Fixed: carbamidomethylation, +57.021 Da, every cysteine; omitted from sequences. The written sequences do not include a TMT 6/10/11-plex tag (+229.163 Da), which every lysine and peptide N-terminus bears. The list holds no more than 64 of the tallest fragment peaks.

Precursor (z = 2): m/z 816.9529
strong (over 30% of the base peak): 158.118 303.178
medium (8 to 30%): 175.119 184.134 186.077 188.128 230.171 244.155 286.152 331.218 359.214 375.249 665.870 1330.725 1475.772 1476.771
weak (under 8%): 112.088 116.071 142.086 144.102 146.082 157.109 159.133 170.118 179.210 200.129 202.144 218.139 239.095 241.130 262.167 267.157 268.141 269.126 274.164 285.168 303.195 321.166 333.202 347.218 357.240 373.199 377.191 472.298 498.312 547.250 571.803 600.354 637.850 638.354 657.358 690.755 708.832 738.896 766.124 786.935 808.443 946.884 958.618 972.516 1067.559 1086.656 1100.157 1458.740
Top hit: ELQKEEDQR (98%)
Elemental formula: C63[13C]8H119N17[15N]2O24 | Theoretical neutral mass: 1631.8884 Da | Precursor error: +1.7 ppm | Bond coverage: 6 of 8 | Species: Mus musculus
Identified fragments: [(112.088, "Imm-R-NH3"), (157.109, "y1-H2O"), (175.119, "y1"), (230.171, "intact tag"), (285.168, "y2-H2O"), (286.152, "y2-NH3"), (303.178, "y2"), (331.218, "a1"), (359.214, "b1"), (472.298, "b2"), (547.250, "y4"), (600.354, "b3"), (637.850, "y8++"), (638.354, "y8++ isotope"), (657.358, "b7-NH3++"), (665.870, "b7++"), (808.443, "p-NH3++"), (1086.656, "b5"), (1330.725, "b7")]

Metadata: This sample is of Mus musculus origin. Digestion protease: trypsin. The mass spectrometer used was Q Exactive, with HCD as the fragmentation method.